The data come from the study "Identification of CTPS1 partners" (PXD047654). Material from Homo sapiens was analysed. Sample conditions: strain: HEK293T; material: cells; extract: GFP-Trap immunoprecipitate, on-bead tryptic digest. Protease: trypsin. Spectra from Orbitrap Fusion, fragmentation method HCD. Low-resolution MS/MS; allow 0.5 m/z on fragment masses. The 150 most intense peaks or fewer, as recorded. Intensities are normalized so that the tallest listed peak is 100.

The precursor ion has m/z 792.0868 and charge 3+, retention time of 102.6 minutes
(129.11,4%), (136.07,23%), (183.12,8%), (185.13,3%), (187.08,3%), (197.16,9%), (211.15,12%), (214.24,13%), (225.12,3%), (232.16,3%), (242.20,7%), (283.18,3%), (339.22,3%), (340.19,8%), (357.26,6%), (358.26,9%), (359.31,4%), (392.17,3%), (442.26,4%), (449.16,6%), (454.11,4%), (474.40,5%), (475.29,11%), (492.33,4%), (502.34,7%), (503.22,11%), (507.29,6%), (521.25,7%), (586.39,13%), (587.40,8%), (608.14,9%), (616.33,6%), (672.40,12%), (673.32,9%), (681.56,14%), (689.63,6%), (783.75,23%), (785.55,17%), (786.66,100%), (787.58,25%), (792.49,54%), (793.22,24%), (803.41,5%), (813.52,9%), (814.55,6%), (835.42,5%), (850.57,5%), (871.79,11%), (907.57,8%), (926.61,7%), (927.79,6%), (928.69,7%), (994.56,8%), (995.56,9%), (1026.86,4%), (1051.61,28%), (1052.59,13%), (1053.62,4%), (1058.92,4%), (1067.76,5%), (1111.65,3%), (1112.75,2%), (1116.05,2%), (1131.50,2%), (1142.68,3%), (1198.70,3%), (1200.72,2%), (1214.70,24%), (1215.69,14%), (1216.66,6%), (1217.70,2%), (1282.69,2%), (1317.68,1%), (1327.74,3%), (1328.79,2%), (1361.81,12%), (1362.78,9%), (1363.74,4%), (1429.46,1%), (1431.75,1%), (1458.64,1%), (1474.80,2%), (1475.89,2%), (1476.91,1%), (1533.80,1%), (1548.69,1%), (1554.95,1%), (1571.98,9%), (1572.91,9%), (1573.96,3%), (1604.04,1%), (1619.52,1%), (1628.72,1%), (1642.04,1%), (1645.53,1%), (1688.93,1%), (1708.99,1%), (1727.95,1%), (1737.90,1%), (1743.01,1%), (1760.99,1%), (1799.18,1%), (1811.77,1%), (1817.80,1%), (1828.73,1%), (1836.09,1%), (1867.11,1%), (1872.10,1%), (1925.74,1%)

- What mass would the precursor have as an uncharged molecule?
  In daltons, 2373.239, from (m/z − 1.00728) × 3.

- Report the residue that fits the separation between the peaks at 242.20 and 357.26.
  The difference is 115.06, which corresponds to aspartate (D), residue mass 115.03.

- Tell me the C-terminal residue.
  The residue is arginine (R).

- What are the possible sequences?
    QLDYLGIPLFYGSGLTEFKGR - 99%

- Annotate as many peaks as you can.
  y2 (232.16), y4 (507.29), y7 (850.57), y8 (907.57), y9 (994.56), y10 (1051.61), y11 (1214.70), y11^2 (608.14), y12 (1361.81), y12^2 (681.56), y13 (1474.80), y14 (1571.98), y14^2 (786.66), y16^2 (871.79), b2 (242.20), b3 (357.26), b7 (803.41), b2-NH3 (225.12), b3-H2O (339.22), b3-NH3 (340.19), b4-H2O (502.34), b4-NH3 (503.22), b5-NH3 (616.33), b7-H2O (785.55), b9-H2O (995.56), b10-H2O (1142.68), a2 or y2-H2O (214.24), b6-H2O or y12-H2O^2 (672.40), immonium Y (136.07), y10 13C (1052.59), y11 13C (1215.69), y12 13C (1362.78), y13 13C (1475.89), y14 13C (1572.91)

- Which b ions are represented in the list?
  b2, b3 and b7.